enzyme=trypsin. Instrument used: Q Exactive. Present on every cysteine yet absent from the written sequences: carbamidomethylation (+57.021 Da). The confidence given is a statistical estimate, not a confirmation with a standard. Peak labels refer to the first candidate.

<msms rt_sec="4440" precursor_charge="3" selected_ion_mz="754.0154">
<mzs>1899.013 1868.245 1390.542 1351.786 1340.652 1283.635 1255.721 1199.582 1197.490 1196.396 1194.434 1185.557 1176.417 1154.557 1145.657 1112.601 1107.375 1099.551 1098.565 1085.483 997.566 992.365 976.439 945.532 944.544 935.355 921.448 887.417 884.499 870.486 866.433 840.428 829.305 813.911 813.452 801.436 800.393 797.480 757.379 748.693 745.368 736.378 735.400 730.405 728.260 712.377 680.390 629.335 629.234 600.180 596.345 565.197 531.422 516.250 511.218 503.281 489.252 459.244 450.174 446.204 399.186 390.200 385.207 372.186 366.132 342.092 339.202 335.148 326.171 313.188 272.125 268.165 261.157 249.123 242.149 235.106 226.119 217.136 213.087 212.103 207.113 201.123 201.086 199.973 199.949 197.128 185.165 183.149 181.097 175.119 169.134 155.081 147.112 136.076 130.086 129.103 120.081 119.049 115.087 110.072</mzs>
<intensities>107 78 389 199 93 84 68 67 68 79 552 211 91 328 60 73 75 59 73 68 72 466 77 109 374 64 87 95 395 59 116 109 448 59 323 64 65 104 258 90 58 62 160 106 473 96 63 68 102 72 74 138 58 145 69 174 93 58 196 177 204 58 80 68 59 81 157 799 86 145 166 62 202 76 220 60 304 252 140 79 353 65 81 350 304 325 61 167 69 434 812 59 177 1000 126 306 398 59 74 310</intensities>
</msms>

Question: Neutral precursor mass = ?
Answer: 2259.024 Da [(m/z − 1.00728) × 3].

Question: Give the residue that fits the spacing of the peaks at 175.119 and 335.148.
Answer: Delta = 160.029; match: cysteine (C) with carbamidomethylation (residue mass 160.031).

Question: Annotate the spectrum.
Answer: 175.119 [y1 +R]; 335.148 [y2 +C]; 450.174 [y3 +D]; 565.197 [y4 +D]; 728.260 [y5 +Y]; 829.305 [y6 +T]; 992.365 [y7 +Y]; 1194.434 [y9 +SD]; 1390.542 [y11 +PV]; 516.250 [b5]; 629.335 [b6 +L]; 757.379 [b7 +Q]; 870.486 [b8 +I]; 1176.417 [y9-H2O]; 217.136 [a2]; 272.125 [AEA internal]; 339.202 [QIP internal]; 385.207 [AEAL internal]; 399.186 [PVSD internal]; 136.076 [immonium Y]

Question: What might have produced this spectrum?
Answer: LMAEALQIPVSDYTYDDCR
Match probability: 99%

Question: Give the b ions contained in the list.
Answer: b5, b6, b7 and b8.

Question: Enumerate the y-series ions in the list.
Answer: y1, y2, y3, y4, y5, y6, y7, y9 and y11.